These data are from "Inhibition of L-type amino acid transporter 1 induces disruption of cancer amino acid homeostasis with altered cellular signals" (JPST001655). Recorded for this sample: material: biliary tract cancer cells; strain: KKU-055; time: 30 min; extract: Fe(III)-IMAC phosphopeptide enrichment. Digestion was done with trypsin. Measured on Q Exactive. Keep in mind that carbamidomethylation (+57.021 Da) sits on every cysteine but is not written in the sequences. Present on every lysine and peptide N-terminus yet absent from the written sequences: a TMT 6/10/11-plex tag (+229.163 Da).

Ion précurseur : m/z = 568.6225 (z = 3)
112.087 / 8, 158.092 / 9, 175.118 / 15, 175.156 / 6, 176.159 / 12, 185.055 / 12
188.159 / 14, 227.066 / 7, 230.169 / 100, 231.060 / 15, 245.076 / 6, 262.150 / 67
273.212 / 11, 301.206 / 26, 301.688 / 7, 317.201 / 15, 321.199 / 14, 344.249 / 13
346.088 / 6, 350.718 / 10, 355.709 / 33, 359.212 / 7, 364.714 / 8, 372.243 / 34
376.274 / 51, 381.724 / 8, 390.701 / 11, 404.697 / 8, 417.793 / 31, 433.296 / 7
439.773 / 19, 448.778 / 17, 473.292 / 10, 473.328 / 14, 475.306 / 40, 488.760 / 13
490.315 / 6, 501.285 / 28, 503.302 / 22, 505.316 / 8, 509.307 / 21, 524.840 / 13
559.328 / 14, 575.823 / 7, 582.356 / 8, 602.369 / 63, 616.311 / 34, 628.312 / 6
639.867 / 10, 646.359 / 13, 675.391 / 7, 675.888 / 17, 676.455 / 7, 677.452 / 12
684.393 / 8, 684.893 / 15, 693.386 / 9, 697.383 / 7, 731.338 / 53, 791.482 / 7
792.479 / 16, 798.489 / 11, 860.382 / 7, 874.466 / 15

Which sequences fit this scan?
{"SVS[+79.9663]RS[+79.9663]PVPEK": "probable"}

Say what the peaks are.
y1 +K = 376.274, y2 +E = 505.316, y3 +P = 602.369, y3++ = 301.688, y5 +PV = 798.489, b1 +S = 317.201, b4-H3PO4++ = 321.199, b5-H3PO4++ = 404.697, imm. R-NH3 = 112.087, cleaved tag = 230.169